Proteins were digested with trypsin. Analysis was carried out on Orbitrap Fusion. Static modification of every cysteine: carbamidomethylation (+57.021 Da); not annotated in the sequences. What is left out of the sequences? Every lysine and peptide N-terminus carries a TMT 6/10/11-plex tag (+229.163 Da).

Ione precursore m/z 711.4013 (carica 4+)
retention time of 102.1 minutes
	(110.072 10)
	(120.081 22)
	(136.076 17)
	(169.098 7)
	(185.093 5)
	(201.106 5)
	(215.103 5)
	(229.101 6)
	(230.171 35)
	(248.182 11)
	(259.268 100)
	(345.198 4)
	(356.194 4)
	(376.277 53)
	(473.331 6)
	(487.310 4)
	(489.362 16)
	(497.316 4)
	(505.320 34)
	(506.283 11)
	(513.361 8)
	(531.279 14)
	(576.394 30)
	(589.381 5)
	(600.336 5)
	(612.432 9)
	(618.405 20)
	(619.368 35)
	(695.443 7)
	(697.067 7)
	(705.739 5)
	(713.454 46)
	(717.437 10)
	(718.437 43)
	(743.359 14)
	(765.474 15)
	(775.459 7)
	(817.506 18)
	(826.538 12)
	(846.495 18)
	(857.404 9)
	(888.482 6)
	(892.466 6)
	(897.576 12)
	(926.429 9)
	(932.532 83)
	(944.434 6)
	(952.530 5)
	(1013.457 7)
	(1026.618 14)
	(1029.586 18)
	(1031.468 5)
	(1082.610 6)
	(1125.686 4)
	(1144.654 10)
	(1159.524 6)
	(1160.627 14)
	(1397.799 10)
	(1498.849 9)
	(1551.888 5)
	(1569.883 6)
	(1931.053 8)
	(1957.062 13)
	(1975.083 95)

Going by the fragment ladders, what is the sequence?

Precursor (4+) at m/z 711.4013: neutral mass 2841.576 Da.

y ladder, read from the C-terminal end, beginning with water plus a proton (19.018):
y1 376.277: +357.259 = K(+229.16)
y2 489.362: +113.085 = L/I
y3 576.394: +87.032 = S
y4 713.454: +137.060 = H
y5 826.538: +113.084 = L/I
y6 897.576: +71.038 = A
y7 1026.618: +129.042 = E
y8 1125.686: +99.068 = V
y? 1397.799: +272.113 = residues not identified by this step
y? 1498.849: +101.050 = T
y? 1569.883: +71.034 = A
End of the y ladder to MH+: 1272.70 = residues not identified by this step

From a start of one proton (1.007), the b ions read from the N-terminal end:
b2 506.283: +505.276 = tentatively E + F, after taking off the terminal +229.16, order unknown
b3 619.368: +113.085 = L/I
b4 718.437: +99.069 = V
b5 817.506: +99.069 = V
b6 932.532: +115.026 = D
b7 1029.586: +97.054 = P
b8 1160.627: +131.041 = M

From b 1160.627, y 1569.883 and the neutral mass: 113.08 = L/I

So far the sequence reads [505.276 Da]LVVDPMLAT[272.113 Da]VEALHSLK, with masses in place of the unread parts. Each L may be isoleucine.

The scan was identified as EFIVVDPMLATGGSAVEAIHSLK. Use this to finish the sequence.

Gap 505.276 -> (+229.16)-EF (505.274)
Gap 272.113 -> GGSA (272.112)
Its calculated mass is 2841.572 Da, and the precursor gives 2841.576.

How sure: 0.99
Fragment matches:
110.072 immonium H
120.081 immonium F
201.106 PM-CO internal
215.103 VD internal
229.101 PM internal
230.171 cleaved tag
376.277 y1
489.362 y2
506.283 b2
576.394 y3
619.368 b3
695.443 y4-H2O
713.454 y4
718.437 b4
817.506 b5
826.538 y5
897.576 y6
932.532 b6
1026.618 y7
1029.586 b7
1125.686 y8
1160.627 b8
1397.799 y12
1498.849 y13
1551.888 y14-H2O
1569.883 y14